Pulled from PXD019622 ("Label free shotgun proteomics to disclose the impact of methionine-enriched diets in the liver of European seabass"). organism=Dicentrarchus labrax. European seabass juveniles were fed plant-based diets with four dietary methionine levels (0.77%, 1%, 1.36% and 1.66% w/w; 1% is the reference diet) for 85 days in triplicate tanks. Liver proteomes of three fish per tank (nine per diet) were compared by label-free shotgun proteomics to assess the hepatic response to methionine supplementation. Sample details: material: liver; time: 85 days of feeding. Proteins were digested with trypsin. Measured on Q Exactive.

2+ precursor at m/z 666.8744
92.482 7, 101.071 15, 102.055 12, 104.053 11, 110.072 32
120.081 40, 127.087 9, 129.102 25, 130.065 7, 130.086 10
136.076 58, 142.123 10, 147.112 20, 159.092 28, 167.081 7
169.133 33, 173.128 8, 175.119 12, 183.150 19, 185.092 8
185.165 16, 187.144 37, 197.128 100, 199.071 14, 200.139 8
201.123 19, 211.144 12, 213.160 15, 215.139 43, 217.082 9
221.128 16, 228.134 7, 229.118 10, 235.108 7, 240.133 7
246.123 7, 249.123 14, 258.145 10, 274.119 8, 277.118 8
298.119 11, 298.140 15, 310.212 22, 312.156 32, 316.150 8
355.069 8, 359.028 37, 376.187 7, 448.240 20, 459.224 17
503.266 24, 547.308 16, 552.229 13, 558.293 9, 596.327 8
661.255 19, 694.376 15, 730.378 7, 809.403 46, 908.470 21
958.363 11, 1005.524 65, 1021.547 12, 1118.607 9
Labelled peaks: 102.055 [Imm-E], 120.081 [Imm-F], 129.102 [y1-H2O], 130.086 [y1-NH3], 147.112 [y1], 173.128 [int VT-CO], 183.150 [int LP-CO], 187.144 [a2], 197.128 [b2-H2O], 201.123 [int VT], 211.144 [int LP], 215.139 [b2], 258.145 [y2-H2O], 310.212 [b3-H2O], 312.156 [int PVD], 448.240 [y4], 459.224 [int PVDF], 503.266 [y9^2+], 547.308 [y5], 558.293 [int PVDFV], 694.376 [y6], 809.403 [y7], 908.470 [y8], 1005.524 [y9], 1118.607 [y10]
Proposed sequence: ITLPVDFVTAEK
Certainty: near certain
Elemental formula: C62H101N13O19
Share of listed intensity explained: 55%
Bonds covered: 8 of 11
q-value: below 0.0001
Species: Dicentrarchus labrax
Order not shown by the fragments: I1-T2, T9-E11